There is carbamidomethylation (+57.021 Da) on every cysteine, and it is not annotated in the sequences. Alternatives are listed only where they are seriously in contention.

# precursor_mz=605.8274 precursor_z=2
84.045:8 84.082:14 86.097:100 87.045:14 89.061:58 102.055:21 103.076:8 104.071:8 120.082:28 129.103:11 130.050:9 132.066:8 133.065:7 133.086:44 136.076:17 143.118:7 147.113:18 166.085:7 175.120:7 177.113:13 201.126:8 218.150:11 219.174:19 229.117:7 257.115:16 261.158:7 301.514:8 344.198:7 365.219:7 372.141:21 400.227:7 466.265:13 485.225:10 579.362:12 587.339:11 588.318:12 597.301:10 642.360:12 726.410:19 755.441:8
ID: (fo)-VEDLFLTFAK (strong, 90%)
Modified residues: formylation on the N-terminus; Theoretical neutral mass: 1209.6281 Da; Explained intensity: 46%; Cleavages seen: 7 of 9; Observed mass: 1209.640 Da
Fragment ions:
- Imm-L/I, 86.097
- Imm-F, 120.082
- b3, 372.141
- Imm-E, 102.055
- y1, 147.113
- b2, 257.115
- Imm-K-NH3, 84.082
- y4, 466.265
- y1-H2O, 129.103
- y2, 218.150
- b4, 485.225
- Imm-E-H2O, 84.045
- y2-NH3, 201.126
- a2, 229.117
- y3, 365.219

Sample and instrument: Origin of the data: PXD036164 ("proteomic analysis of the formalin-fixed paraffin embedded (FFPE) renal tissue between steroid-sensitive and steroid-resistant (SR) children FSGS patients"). Sample organism: Homo sapiens. Sample conditions: material: kidney biopsy, formalin-fixed paraffin-embedded; clinical group: focal segmental glomerulosclerosis (children). Enzyme: trypsin. The fragmentation method was HCD, and the measurements were made on Q Exactive HF.